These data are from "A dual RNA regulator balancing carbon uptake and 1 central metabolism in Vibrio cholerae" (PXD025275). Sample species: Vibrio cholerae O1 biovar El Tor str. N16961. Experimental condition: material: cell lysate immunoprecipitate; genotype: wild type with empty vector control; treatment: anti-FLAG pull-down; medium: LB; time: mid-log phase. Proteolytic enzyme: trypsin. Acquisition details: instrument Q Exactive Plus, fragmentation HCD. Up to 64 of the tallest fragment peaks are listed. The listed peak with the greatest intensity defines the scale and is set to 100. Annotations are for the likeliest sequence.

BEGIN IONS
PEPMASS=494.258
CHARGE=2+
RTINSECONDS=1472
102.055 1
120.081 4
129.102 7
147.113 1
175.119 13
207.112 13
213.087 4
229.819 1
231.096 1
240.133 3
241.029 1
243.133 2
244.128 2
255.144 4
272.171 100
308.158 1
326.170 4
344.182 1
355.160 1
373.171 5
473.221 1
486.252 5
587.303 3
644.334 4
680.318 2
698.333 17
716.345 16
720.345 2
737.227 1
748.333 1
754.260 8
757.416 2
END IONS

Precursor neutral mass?
986.501 Da, calculated as (m/z − 1.00728) × 2.

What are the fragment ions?
| m/z | ion |
|---|---|
| 102.055 | a1+ |
| 175.119 | y1+ |
| 213.087 | b2-H2O+ |
| 231.096 | b2+ |
| 243.133 | int(LE) |
| 244.128 | int(KD) |
| 255.144 | y2-NH3+ |
| 272.171 | y2+ |
| 326.170 | b3-H2O+ |
| 344.182 | b3+ |
| 355.160 | int(EKD-H2O) |
| 373.171 | int(EKD) |
| 473.221 | b4+ |
| 486.252 | int(LEKD) |
| 644.334 | y5+ |
| 698.333 | b6-H2O+ |
| 716.345 | b6+ |
| 757.416 | y6+ |

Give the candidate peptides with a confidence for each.
ETLEKDPR (99%)

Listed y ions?
y1, y2, y5 and y6.

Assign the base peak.
It is y2+ at m/z 272.171: the last 2 residues (PR), charge 1+.

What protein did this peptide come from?
Small-conductance mechanosensitive channel (VC_0480, Q9KUN5), residues 213 to 220.

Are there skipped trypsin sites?
It contains 1, located after K5.